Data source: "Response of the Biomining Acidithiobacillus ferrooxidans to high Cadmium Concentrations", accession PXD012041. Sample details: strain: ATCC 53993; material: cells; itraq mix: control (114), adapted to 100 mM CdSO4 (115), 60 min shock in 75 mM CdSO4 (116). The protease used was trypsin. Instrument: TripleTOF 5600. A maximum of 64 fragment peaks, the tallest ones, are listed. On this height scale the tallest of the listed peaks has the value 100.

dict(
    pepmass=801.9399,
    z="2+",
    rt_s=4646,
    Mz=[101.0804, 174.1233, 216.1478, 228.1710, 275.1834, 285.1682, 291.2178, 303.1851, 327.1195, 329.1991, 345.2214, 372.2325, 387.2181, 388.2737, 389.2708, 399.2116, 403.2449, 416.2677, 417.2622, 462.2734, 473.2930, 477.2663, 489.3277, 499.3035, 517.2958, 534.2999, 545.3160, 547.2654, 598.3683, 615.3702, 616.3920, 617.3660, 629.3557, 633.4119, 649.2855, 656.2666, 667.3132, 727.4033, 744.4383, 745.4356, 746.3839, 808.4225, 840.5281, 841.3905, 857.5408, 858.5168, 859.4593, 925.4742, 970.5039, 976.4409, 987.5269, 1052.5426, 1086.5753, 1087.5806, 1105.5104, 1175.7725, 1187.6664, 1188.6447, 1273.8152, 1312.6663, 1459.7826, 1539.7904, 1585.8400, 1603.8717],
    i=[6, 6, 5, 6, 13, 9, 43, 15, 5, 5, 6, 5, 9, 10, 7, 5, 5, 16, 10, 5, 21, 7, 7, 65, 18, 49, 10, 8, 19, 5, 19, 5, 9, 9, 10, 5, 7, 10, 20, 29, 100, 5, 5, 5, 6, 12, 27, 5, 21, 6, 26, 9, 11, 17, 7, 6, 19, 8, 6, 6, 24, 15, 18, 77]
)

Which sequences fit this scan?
{"[iTRAQ4plex]-GTLTVQLPDGGEK[iTRAQ4plex]": 0.99}

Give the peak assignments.
| m/z | ion |
|---|---|
| 275.1834 | a2 |
| 285.1682 | b2-18 |
| 291.2178 | y1 |
| 388.2737 | a3 |
| 416.2677 | b3 |
| 499.3035 | b4-18 |
| 534.2999 | y4 |
| 598.3683 | b5-18 |
| 727.4033 | b6-17 |
| 744.4383 | b6 |
| 746.3839 | y6 |
| 859.4593 | y7 |
| 970.5039 | y8-17 |
| 987.5269 | y8 |
| 1086.5753 | y9 |
| 1312.6663 | b12 |

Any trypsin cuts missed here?
No.

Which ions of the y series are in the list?
y1, y4, y6, y7, y8 and y9.

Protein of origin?
Aspartyl/glutamyl-tRNA(Asn/Gln) amidotransferase subunit B (gatB, A0A2W1KDT3), residues 103 to 115.

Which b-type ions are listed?
b3, b6 and b12.